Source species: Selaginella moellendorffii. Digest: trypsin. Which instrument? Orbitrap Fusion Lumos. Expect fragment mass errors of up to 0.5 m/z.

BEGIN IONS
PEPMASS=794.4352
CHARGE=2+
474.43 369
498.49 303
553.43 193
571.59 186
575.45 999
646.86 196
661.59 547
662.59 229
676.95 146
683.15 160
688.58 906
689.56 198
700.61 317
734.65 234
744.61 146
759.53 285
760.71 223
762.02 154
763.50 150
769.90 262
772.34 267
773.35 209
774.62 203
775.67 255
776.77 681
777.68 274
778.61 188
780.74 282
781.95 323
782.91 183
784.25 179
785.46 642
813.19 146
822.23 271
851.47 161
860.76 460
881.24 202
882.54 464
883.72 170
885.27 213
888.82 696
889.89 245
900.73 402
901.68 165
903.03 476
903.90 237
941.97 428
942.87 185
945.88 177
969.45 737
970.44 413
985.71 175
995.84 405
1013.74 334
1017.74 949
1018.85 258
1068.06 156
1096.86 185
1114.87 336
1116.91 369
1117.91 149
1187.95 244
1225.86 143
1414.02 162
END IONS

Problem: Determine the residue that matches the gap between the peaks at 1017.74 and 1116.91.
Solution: The peaks are 99.17 apart, matching valine (V) with residue mass 99.07.

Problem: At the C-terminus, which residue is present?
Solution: R = arginine.

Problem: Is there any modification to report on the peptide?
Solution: Nope.

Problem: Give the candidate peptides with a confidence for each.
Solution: GTLEAVESILTEVAR
Reliability: 99%

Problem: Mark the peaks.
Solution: 474.43 (y4), 553.43 (b6-H2O), 571.59 (b6), 575.45 (y5), 688.58 (y6), 689.56 (y6 iso1), 700.61 (b7), 785.46 (p-H2O 2+), 888.82 (y8), 889.89 (y8 iso1), 900.73 (b9), 901.68 (b9 iso1), 995.84 (b10-H2O), 1013.74 (b10), 1017.74 (y9), 1018.85 (y9 iso1), 1096.86 (b11-H2O), 1114.87 (b11), 1116.91 (y10), 1117.91 (y10 iso1), 1187.95 (y11), 1225.86 (b12-H2O), 1414.02 (b14)

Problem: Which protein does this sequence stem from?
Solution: Uncharacterized protein (SELMODRAFT_181652, D8SPT0), residues 353 to 367.

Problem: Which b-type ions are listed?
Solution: b6, b7, b9, b10, b11 and b14.